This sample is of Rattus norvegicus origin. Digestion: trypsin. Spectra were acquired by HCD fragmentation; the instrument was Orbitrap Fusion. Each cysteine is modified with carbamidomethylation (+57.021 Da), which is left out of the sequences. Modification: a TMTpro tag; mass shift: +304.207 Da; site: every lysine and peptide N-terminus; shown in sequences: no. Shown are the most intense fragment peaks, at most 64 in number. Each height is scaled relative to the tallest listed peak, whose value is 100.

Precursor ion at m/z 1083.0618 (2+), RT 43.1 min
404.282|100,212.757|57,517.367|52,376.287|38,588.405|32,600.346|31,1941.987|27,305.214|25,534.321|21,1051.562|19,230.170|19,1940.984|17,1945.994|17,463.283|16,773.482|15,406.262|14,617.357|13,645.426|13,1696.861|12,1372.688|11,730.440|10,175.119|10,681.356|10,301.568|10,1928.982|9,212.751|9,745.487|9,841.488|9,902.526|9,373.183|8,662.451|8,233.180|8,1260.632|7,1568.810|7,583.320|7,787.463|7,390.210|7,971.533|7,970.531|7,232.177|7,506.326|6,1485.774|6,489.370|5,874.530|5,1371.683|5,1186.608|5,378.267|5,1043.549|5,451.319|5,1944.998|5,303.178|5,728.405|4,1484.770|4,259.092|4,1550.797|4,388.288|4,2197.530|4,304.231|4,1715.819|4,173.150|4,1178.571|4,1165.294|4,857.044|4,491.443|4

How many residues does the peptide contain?
Length: 17 residues.

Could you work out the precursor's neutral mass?
2164.109 Da = 2 × (m/z − 1.00728).

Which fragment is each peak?
y1 +R	175.119
y2 +Q	303.178
y3 +S	390.210
y5 +PL	600.346
y6 +Q	728.405
y7 +L	841.488
y8 +E	970.531
y10 +SE	1186.608
y12 +GQ	1371.683
y13 +L	1484.770
b1 +T	406.262
b2 +G	463.283
b3 +A	534.321
b4 +M[+15.9949]	681.356
y3-NH3	373.183
y5-NH3	583.320
b4-CH4SO	617.357
b5-CH4SO	730.440
b6-CH4SO	787.463
b9-NH3	1178.571
b10-CH4SO	1260.632
a1	378.267
a3	506.326
cleaved tag	305.214
y8 iso1	971.533
y13 iso1	1485.774

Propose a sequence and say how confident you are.
TGAM[+15.9949]LGQSEELQPLSQR
Confidence: 99%
Alternatives: n/a